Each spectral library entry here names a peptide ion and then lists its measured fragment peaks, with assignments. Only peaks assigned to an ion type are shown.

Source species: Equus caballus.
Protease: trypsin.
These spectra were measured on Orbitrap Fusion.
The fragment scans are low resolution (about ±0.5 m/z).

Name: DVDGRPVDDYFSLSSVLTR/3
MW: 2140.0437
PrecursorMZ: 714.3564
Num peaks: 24
276.2 25 y2
389.3 44 y3
488.4 31 y4
566.7 15 b10^2+
575.4 42 y5
640.4 76 b6 or b11^2+
643.2 15 y17^3+
662.5 79 y6
663.5 21 y6 iso1
675.0 14 b12-18^2+
683.9 53 b12^2+
731.5 84 b13-18^2+
740.6 95 b13^2+
775.5 25 y7
784.0 88 b14^2+
827.5 32 b15^2+
844.5 14 y8-18
854.6 14 b8
862.6 35 y8
868.2 73 b16-18^2+
877.1 26 b16^2+
933.7 100 b17^2+
964.1 17 y17^2+
984.2 39 b18^2+
Probability: 99%

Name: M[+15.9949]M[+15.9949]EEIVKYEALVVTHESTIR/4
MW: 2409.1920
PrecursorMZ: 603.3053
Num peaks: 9
476.3 20 y4
553.2 19 b4
577.9 38 y10^2+
582.8 100 y15^3+
593.4 40 b9^2+
613.5 54 y11^2+
663.4 95 y17^3+
759.5 73 y13^2+
765.3 31 b6
Probability: 99%